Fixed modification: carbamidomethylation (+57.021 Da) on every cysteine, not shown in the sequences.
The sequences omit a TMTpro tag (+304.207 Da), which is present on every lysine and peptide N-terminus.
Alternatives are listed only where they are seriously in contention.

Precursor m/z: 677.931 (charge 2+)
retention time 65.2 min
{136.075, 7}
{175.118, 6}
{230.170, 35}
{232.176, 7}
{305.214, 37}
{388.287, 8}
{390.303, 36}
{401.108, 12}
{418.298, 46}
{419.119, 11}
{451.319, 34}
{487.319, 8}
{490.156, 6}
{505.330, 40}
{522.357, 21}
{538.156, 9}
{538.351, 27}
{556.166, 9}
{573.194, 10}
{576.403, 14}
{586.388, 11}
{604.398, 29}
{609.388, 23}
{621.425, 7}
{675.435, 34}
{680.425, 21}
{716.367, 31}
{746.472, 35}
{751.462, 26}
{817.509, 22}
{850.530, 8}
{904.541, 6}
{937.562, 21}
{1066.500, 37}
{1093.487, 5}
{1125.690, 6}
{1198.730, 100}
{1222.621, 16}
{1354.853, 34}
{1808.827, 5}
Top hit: ISVAAASK
P(correct): 99%
Share of listed intensity explained: 60% | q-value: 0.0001 | Source protein: Proteasome subunit beta type-5 (Psmb5, O55234) | Residues: 133-140 | Organism: Mus musculus | Precursor neutral mass: 1353.847 Da | Order taken from the database: none
Annotated peaks:
ion	m/z
tag ion	305.214
a1	390.303
b1	418.298
y1	451.319
b2-H2O	487.319
b2	505.330
y2	538.351
a3	576.403
b3-H2O	586.388
b3	604.398
y3	609.388
b4	675.435
y4	680.425
b5	746.472
y5	751.462
b6	817.509
y6	850.530
b7	904.541
y7	937.562
precursor	1354.853

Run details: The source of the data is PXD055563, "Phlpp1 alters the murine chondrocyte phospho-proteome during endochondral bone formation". Taxonomy: Mus musculus. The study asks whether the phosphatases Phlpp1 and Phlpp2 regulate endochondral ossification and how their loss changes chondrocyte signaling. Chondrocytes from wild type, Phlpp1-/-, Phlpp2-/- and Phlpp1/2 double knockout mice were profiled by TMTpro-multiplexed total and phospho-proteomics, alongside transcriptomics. Sample details: material: chondrocytes; extract: total protein (unenriched); fraction: 04. Digestion protease: trypsin. The mass spectrometer used for acquisition was Orbitrap Fusion Lumos.